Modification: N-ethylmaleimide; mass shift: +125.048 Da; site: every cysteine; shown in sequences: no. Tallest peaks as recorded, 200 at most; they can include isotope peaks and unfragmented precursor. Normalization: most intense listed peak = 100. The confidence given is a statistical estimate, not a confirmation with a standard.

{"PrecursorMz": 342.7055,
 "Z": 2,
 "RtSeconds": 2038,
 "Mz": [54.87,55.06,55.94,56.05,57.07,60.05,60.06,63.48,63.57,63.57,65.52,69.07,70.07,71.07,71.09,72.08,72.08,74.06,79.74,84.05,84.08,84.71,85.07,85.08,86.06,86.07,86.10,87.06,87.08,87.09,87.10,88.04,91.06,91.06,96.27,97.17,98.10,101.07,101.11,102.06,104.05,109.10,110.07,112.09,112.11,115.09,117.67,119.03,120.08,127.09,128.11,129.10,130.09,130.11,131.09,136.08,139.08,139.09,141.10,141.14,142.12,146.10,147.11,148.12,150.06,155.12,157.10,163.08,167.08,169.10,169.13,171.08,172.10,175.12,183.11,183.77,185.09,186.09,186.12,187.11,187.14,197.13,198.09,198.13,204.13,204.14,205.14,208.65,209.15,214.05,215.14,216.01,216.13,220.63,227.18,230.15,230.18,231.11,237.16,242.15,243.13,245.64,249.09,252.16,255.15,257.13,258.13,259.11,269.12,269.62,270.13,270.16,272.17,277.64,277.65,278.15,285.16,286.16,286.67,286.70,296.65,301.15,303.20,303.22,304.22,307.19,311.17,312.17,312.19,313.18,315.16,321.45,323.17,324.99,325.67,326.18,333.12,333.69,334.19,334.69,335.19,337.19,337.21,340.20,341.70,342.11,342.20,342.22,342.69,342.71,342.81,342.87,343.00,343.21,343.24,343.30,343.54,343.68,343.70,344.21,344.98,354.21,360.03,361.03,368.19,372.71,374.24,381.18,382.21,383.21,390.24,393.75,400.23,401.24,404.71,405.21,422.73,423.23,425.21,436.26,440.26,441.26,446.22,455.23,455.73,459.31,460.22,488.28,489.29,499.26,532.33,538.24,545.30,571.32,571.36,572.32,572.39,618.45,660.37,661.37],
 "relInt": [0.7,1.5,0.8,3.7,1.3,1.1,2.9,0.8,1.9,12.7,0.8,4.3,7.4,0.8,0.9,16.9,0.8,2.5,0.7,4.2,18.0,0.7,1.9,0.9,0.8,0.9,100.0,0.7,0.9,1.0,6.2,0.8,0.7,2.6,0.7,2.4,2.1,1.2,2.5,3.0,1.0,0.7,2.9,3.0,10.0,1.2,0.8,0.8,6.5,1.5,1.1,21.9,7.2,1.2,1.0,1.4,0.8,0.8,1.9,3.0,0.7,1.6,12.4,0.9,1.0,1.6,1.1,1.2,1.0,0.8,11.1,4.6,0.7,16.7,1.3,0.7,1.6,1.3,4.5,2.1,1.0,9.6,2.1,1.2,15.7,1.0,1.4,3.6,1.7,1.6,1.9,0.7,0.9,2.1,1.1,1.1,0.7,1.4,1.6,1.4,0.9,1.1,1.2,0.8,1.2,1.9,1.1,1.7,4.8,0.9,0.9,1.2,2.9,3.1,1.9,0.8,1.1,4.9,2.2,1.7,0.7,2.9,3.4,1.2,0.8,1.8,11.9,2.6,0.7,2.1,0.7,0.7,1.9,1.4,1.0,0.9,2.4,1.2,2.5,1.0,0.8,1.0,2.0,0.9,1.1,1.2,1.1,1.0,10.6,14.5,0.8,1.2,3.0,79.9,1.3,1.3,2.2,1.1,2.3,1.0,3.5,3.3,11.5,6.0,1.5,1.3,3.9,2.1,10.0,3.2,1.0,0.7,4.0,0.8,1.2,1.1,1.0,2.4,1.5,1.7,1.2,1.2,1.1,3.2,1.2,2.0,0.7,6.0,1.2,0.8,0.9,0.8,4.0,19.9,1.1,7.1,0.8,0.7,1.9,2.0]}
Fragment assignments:
| m/z | ion |
|---|---|
| 72.08 | Imm-V |
| 84.08 | Imm-K-NH3 |
| 85.08 | Imm-K-NH3 iso1 |
| 86.10 | Imm-L/I |
| 87.06 | Imm-N |
| 101.11 | Imm-K |
| 112.11 | a1 |
| 129.10 | y1-H2O |
| 130.09 | y1-NH3 |
| 130.11 | y1-H2O iso1 |
| 131.09 | y1-NH3 iso1 |
| 147.11 | y1 |
| 148.12 | y1 iso1 |
| 157.10 | int(VG) |
| 169.13 | a2 |
| 186.09 | int(NA) |
| 186.12 | y2-H2O |
| 187.11 | y2-NH3 |
| 197.13 | b2 |
| 198.13 | b2 iso1 |
| 204.13 | y2 |
| 205.14 | y2 iso1 |
| 285.16 | int(NAV) |
| 303.20 | y3 |
| 311.17 | b3 |
| 312.17 | b3 iso1 |
| 334.19 | precursor-NH3²⁺ |
| 334.69 | precursor-NH3²⁺ iso1 |
| 335.19 | precursor-NH3²⁺ iso2 |
| 342.71 | precursor²⁺ |
| 354.21 | a4 |
| 374.24 | y4 |
| 382.21 | b4 |
| 383.21 | b4 iso1 |
| 488.28 | y5 |
| 489.29 | y5 iso1 |
| 545.30 | y6 |
Rank 1: [+26.0157]-IGNAVGK
Estimated probability: 0.80
Also possible: another sequence or form 0.20
Measured neutral mass: 683.396 Da

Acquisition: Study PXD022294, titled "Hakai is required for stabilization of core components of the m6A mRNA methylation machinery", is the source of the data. Taxon: Drosophila melanogaster. Sample details: strain: S2R+; material: cells; genotype: control knockdown (lacZ dsRNA). The peptides come from proteins digested with trypsin. The spectra come from Q Exactive Plus, and fragmentation was by HCD.